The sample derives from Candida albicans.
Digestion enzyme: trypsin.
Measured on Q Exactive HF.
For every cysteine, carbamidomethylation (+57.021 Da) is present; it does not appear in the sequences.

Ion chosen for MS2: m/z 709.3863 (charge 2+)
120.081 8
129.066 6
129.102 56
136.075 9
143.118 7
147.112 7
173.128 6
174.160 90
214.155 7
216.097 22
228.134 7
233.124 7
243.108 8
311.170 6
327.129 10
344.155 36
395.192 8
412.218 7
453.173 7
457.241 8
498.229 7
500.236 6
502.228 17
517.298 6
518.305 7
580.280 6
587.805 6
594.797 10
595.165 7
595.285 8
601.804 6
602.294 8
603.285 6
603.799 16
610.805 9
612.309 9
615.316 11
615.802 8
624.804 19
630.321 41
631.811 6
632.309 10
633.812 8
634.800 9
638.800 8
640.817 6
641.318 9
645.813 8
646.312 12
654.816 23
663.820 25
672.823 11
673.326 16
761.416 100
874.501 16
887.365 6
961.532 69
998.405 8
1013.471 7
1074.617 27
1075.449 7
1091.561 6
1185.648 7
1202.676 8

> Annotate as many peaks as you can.
y1+ +K at 147.11; y4+ +QEL at 517.30; y6+ +PF at 761.42; y7+ +I at 874.50; y8+ +S at 961.53; y9+ +I at 1074.62; y10+ +Q at 1202.68; b2+ +TN at 216.10; b3+ +Q at 344.16; b4+ +I at 457.24; y1-H2O+ at 129.10; y10-NH3+ at 1185.65; b3-NH3+ at 327.13; int(PFQE) at 502.23; int(PFQEL) at 615.32; Imm-F at 120.08

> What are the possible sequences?
TNQISIPFQELK
Conf.: firm, 99%

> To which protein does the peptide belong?
Emp46p (EMP46, A0A1D8PTF1), residues 195 to 206.

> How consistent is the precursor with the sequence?
Calculated m/z: 709.3879; error: -2.3 ppm.

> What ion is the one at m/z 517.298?
You are looking at y4+ at m/z 517.298, which corresponds to the last 4 residues (QELK), charge 1+.

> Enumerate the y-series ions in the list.
y1, y4, y6, y7, y8, y9 and y10.